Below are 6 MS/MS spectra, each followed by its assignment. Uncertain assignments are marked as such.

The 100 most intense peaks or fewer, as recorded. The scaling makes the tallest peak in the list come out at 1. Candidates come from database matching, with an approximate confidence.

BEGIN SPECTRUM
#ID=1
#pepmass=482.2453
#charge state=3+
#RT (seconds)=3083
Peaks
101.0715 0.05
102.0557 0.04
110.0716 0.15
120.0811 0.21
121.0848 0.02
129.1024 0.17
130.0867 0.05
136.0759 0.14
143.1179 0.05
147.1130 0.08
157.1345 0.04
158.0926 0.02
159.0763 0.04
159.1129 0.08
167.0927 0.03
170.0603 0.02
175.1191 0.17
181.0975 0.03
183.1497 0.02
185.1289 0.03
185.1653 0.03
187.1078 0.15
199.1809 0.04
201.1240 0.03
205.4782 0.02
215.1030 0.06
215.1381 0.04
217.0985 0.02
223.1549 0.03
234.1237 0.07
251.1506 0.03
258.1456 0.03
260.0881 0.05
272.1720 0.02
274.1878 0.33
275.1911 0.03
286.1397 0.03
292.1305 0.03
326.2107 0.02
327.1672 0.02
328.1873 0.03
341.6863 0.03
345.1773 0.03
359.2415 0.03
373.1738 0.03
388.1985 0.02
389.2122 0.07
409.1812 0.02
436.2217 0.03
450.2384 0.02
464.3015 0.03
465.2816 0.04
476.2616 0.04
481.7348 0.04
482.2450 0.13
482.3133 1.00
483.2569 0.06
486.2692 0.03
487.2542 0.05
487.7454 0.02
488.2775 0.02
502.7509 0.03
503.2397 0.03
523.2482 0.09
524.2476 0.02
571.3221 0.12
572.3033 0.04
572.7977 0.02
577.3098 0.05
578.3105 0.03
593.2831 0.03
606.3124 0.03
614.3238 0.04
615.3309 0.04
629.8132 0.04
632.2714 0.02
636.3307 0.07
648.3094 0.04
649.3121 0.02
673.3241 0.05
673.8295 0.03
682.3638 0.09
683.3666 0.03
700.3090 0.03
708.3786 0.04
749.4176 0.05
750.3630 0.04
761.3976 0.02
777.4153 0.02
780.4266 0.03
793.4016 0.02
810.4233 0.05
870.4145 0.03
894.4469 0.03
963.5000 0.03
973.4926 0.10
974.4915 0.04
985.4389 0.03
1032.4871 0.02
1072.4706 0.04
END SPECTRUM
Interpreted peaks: 101.07 immonium Q, 110.07 immonium H, 136.08 immonium Y, 158.09 y1-NH3, 159.11 a2, 175.12 y1, 187.11 b2, 260.09 SDG internal, 274.19 y2, 275.19 y2 13C, 286.14 DGI internal, 341.69 y5^2, 373.17 SDGI internal, 389.21 y3, 409.18 H(+57.02)VD internal, 482.25 prec^3, 487.25 y7^2, 488.28 y4, 572.30 y9^2, 629.81 y10^2, 673.32 y11^2, 673.83 y11^2 13C, 682.36 y5, 683.37 y5 13C, 793.40 y6-NH3, 810.42 y6, 973.49 y7, 974.49 y7 13C
Likeliest peptide: VSDGIYQH(+57.02)VDVR
Est. probability: 0.90
Competing matches: none
Formula: C62H97N19O21; Theoretical neutral mass: 1443.7106 Da; Share of listed intensity explained: 35%; Observed mass: 1443.714 Da; Order not shown by the fragments: G4-I5

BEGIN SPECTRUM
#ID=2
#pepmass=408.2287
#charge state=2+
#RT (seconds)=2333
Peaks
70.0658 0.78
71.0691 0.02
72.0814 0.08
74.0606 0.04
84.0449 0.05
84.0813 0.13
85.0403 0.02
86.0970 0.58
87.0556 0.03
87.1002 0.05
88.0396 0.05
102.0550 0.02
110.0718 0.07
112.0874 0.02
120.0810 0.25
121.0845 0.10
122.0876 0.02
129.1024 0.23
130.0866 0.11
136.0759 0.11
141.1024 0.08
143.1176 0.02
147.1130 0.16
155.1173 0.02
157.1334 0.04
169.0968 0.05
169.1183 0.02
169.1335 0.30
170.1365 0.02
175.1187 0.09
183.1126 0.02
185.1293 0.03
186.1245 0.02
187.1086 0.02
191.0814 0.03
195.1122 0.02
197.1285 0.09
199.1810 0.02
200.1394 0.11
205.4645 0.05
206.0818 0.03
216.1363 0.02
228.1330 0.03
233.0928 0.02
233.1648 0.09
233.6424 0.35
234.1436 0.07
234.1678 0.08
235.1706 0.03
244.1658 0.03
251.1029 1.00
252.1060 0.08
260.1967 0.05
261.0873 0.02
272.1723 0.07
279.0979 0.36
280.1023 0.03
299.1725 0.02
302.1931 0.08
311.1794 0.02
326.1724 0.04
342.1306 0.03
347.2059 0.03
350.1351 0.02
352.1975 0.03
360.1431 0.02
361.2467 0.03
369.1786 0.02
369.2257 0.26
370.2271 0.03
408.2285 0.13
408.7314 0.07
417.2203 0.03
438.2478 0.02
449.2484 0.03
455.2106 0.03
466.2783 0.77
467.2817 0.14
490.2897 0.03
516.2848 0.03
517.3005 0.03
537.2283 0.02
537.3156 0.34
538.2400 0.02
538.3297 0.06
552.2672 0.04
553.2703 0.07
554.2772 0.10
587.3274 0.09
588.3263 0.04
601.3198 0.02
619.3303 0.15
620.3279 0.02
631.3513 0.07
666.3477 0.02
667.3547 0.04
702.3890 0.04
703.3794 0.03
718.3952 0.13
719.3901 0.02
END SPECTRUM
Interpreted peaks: 70.07 immonium P, 71.07 immonium P 13C, 72.08 immonium V, 74.06 immonium T, 84.04 immonium E-H2O, 84.08 immonium K-NH3, 86.10 immonium L/I, 87.10 immonium L/I 13C, 102.06 immonium E, 129.10 y1-H2O, 130.09 y1-NH3, 147.11 y1, 169.13 a2, 170.14 a2 13C, 197.13 b2, 260.20 y2, 326.17 b3, 342.13 EET-H2O internal, 360.14 EET internal, 361.25 y3, 408.23 prec^2, 408.73 prec^2 13C, 455.21 b4, 490.29 y4, 601.32 y5-H2O, 619.33 y5, 620.33 y5 13C, 718.40 y6
Likeliest peptide: PVEETLK
Est. probability: 0.90
Competing matches: none
Formula: C36H62N8O13; Theoretical neutral mass: 814.4436 Da; Share of listed intensity explained: 36%; Observed mass: 814.443 Da; Order not shown by the fragments: none

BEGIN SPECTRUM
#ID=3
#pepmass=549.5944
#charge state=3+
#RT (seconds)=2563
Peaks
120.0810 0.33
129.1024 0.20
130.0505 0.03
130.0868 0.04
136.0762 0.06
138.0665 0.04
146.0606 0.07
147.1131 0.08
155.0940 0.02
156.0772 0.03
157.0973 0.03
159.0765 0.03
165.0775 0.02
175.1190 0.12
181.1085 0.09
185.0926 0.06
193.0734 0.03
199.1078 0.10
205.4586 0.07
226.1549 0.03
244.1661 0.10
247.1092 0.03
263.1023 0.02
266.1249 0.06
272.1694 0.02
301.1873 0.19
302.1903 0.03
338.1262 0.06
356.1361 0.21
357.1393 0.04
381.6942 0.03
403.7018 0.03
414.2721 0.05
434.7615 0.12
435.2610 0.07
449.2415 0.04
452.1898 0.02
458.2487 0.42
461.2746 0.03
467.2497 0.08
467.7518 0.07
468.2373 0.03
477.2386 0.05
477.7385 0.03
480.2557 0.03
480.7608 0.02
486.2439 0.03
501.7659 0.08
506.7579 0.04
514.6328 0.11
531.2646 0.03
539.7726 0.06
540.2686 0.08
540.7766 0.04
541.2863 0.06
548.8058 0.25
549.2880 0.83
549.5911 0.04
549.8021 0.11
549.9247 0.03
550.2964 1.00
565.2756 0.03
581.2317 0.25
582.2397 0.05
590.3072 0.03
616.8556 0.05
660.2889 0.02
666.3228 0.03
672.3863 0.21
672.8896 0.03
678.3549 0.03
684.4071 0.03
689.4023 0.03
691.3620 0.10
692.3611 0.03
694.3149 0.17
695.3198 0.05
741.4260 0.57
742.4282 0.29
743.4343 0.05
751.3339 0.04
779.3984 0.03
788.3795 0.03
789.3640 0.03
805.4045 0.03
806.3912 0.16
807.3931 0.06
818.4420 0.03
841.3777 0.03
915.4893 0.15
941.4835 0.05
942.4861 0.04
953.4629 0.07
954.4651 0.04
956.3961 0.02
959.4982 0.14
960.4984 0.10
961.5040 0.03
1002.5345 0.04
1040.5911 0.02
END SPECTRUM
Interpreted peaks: 120.08 immonium F, 129.10 y1-H2O, 130.09 y1-NH3, 147.11 y1, 266.12 b2, 403.70 y6^2, 452.19 b4, 461.27 y3, 477.24 y7^2, 477.74 y7^2 13C, 549.59 prec^3, 549.92 prec^3 13C, 581.23 b5, 582.24 b5 13C, 590.31 y4, 666.32 a6, 691.36 y5, 692.36 y5 13C, 694.31 b6, 695.32 b6 13C, 788.38 y6-H2O, 789.36 y6-NH3, 806.39 y6, 807.39 y6 13C, 841.38 b7, 953.46 y7, 954.47 y7 13C, 956.40 b8
Likeliest peptide: HQEGEIFDTEKE(+57.02)K
Est. probability: 0.45
Competing matches: HQEGEIFDTEK(+57.02)EK - 0.25
Localization is not certain.
Observed mass: 1645.761 Da

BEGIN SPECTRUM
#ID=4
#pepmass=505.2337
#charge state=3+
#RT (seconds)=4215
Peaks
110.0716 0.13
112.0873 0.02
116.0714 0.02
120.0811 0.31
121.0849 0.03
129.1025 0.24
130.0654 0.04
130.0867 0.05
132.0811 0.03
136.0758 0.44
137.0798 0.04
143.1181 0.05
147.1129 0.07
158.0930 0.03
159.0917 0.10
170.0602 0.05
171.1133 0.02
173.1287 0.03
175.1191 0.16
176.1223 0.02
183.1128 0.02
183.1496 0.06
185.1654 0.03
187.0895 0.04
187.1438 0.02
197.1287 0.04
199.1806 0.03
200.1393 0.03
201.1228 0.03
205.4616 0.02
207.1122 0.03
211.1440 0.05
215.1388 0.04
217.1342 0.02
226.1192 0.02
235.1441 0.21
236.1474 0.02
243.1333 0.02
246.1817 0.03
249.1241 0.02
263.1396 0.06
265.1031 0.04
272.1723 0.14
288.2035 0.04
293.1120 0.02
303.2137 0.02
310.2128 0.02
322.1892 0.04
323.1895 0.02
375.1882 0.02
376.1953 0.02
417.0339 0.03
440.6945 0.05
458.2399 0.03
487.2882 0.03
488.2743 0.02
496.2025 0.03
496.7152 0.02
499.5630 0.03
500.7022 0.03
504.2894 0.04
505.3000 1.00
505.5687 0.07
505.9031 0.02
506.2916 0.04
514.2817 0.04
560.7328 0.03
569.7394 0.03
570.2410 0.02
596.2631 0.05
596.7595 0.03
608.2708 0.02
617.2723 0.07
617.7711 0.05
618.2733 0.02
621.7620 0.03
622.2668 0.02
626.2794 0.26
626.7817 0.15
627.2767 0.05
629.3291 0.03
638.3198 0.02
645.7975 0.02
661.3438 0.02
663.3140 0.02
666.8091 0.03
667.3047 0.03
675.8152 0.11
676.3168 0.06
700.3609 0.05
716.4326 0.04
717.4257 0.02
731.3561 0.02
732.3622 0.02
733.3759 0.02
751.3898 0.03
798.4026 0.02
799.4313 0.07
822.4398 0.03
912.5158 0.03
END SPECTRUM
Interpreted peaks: 112.09 immonium R-NH3, 136.08 immonium Y, 137.08 immonium Y 13C, 158.09 y1-NH3, 175.12 y1, 176.12 y1 13C, 235.14 a2, 236.15 a2 13C, 263.14 b2, 272.17 y2, 440.69 y7^2, 499.56 prec-NH3^3, 560.73 y9-H2O^2, 569.74 y9^2, 570.24 y9^2 13C, 617.27 y10-H2O^2, 617.77 y10-H2O^2 13C, 618.27 y10-H2O^2 13C2, 626.28 y10^2, 626.78 y10^2 13C, 666.81 y11-H2O^2, 667.30 y11-H2O^2 13C, 675.82 y11^2, 676.32 y11^2 13C
Likeliest peptide: YVLEEAEQLEPR and a calcium ion in place of two protons (+37.947 Da), position not fixed by the fragments
Est. probability: 0.90
Competing matches: none
Observed mass: 1512.679 Da

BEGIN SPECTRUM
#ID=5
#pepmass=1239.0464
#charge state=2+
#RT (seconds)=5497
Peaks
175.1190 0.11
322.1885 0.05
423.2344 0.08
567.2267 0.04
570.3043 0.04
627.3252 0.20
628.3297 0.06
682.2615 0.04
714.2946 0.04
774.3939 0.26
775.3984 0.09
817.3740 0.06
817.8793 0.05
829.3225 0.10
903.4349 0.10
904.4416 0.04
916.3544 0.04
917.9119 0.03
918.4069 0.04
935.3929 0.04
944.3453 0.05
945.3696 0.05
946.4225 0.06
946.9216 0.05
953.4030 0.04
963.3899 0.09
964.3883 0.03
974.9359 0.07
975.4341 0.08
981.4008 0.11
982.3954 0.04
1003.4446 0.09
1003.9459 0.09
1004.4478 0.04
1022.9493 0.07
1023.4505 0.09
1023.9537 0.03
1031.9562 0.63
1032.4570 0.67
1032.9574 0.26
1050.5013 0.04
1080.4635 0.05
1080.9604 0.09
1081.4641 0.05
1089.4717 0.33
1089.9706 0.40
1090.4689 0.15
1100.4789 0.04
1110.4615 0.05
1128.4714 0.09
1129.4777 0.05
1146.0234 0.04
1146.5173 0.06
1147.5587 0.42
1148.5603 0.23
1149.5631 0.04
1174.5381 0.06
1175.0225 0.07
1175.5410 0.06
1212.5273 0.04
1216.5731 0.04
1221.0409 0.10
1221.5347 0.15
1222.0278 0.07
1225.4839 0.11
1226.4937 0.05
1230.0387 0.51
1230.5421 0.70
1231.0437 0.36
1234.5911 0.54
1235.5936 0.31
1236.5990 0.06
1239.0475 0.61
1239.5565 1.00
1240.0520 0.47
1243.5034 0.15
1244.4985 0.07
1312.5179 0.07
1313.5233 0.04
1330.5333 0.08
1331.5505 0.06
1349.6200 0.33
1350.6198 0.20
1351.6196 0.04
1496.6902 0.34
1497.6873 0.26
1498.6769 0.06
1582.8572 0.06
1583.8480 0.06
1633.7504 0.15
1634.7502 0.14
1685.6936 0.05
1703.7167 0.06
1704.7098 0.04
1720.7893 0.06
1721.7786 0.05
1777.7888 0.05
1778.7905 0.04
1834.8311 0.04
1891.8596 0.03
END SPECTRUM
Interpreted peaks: 175.12 y1, 322.19 y2, 423.23 y3, 570.30 y4, 627.33 y5, 628.33 y5 13C, 714.29 b16^2, 774.39 y6, 775.40 y6 13C, 817.37 y13^2, 817.88 y13^2 13C, 903.43 y7, 904.44 y7 13C, 917.91 y16^2, 918.41 y16^2 13C, 946.42 y17^2, 946.92 y17^2 13C, 953.40 a12, 963.39 b12-H2O, 964.39 b12-H2O 13C, 974.94 y18^2, 975.43 y18^2 13C, 981.40 b12, 982.40 b12 13C, 1003.44 y19^2, 1003.95 y19^2 13C, 1004.45 y19^2 13C2, 1022.95 y20-H2O^2, 1023.45 y20-H2O^2 13C, 1023.95 y20-H2O^2 13C2, 1031.96 y20^2, 1032.46 y20^2 13C, 1032.96 y20^2 13C2, 1050.50 y8, 1080.46 y21-H2O^2, 1080.96 y21-NH3^2, 1081.46 y21-NH3^2 13C, 1089.47 y21^2, 1089.97 y21^2 13C, 1090.47 y21^2 13C2, 1100.48 a13, 1110.46 b13-H2O, 1128.47 b13, 1129.48 b13 13C, 1146.02 y22^2, 1146.52 y22^2 13C, 1147.56 y9, 1148.56 y9 13C, 1149.56 y9 13C2, 1174.54 y23^2, 1216.57 y10-H2O, 1225.48 b14-H2O, 1226.49 b14-H2O 13C, 1230.04 prec-H2O^2, 1230.54 prec-H2O^2 13C, 1231.04 prec-H2O^2 13C2, 1234.59 y10, 1235.59 y10 13C, 1236.60 y10 13C2, 1239.05 prec^2, 1239.56 prec^2 13C, 1240.05 prec^2 13C2, 1243.50 b14, 1244.50 b14 13C, 1312.52 b15-H2O, 1313.52 b15-H2O 13C, 1330.53 b15, 1349.62 y11, 1350.62 y11 13C, 1351.62 y11 13C2, 1496.69 y12, 1497.69 y12 13C, 1633.75 y13, 1634.75 y13 13C, 1685.69 b18-H2O, 1703.72 b18, 1704.71 b18 13C, 1720.79 y14, 1721.78 y14 13C, 1777.79 y15, 1778.79 y15 13C, 1834.83 y16, 1891.86 y17
Likeliest peptide: EGLN(+0.98)GGGGGGSHFDSPFEFGFTFR
Est. probability: 0.99
Competing matches: none
Formula: C112H149N29O36; Theoretical neutral mass: 2476.0720 Da; Share of listed intensity explained: 92%; Observed mass: 2476.078 Da; Order not shown by the fragments: none

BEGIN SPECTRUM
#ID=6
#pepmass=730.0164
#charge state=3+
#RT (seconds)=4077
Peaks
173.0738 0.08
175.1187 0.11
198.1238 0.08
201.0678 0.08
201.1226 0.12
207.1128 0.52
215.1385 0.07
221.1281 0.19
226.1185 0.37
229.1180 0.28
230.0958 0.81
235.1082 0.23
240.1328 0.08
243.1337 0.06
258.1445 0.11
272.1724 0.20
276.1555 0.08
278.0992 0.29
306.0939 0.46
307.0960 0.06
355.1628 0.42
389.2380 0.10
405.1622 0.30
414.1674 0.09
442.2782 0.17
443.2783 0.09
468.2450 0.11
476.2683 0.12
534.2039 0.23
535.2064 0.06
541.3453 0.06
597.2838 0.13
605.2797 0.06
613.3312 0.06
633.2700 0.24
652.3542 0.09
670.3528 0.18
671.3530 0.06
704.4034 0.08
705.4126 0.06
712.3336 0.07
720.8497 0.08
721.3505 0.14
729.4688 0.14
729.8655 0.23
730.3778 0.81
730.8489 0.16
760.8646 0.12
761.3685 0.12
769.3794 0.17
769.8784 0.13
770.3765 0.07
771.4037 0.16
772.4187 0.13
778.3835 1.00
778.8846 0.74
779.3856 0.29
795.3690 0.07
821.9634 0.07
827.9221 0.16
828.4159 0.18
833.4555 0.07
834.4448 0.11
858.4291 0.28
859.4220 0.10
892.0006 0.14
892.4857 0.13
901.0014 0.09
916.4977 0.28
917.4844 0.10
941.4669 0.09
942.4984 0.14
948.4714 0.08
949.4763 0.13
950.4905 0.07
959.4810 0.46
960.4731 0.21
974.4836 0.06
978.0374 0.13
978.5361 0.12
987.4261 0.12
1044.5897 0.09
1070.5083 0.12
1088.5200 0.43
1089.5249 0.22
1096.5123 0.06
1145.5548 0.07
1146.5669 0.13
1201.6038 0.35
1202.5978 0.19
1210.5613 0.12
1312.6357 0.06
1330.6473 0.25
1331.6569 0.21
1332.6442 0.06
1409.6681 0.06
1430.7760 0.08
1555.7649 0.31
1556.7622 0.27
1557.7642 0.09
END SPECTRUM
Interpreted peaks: 198.12 PQ-CO internal, 201.12 SL internal, 215.14 EL-CO internal, 226.12 PQ internal, 229.12 VE internal, 243.13 EL internal, 258.14 y2-H2O, 276.16 y2, 278.10 a2, 306.09 b2, 307.10 b2 13C, 355.16 PQE internal, 389.24 y3, 405.16 b3, 468.25 PQEL internal, 476.27 y4, 534.20 b4, 535.21 b4 13C, 597.28 PQELE internal, 605.28 a5, 613.33 y5, 633.27 b5, 670.35 y6, 671.35 y6 13C, 720.85 y13-H2O^2, 721.35 y13-NH3^2, 769.38 y14-H2O^2, 769.88 y14-H2O^2 13C, 770.38 y14-H2O^2 13C2, 771.40 y7, 778.38 y14^2, 778.88 y14^2 13C, 779.39 y14^2 13C2, 827.92 y15^2, 858.43 y8, 941.47 y9-H2O, 959.48 y9, 987.43 b8, 1070.51 y10-H2O, 1088.52 y10, 1089.52 y10 13C, 1201.60 y11, 1202.60 y11 13C, 1312.64 y12-H2O, 1330.65 y12, 1331.66 y12 13C, 1555.76 y14, 1556.76 y14 13C, 1557.76 y14 13C2
Likeliest peptide: C(+71.04)MVEVPQELETSTGHSLEK
Est. probability: 0.75
Competing matches: none
Observed mass: 2187.027 Da

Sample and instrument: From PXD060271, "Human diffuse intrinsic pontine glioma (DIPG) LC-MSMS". The analysed material came from Homo sapiens. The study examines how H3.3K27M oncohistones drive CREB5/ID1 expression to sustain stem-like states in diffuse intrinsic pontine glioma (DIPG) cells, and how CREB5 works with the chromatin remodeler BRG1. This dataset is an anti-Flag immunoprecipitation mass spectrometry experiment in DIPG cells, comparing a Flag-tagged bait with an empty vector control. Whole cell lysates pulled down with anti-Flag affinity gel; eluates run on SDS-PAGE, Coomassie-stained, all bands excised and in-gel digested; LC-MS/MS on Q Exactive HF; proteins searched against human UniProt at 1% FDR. Conditions of this sample: material: cells; extract: anti-Flag immunoprecipitation. The protease here was trypsin. Mass spectrometer Q Exactive HF, fragmentation HCD.